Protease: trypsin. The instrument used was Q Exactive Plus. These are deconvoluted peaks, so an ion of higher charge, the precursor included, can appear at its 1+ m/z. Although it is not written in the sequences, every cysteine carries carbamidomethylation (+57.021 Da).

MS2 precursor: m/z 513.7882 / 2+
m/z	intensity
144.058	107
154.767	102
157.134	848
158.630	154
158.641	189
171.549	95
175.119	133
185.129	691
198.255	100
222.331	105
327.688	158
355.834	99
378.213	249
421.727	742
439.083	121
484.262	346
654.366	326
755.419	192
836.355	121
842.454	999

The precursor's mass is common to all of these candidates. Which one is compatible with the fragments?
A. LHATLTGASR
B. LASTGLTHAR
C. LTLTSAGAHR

The answer is B. b and y ions matched in the spectrum: 1 for A, 9 for B and 1 for C.

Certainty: almost certain
Annotated peaks:
- y1, 175.12
- y4, 484.26
- y6, 654.37
- y6²⁺, 327.69
- y7, 755.42
- y7²⁺, 378.21
- y8, 842.45
- y8²⁺, 421.73
- b2, 185.13
- a2, 157.13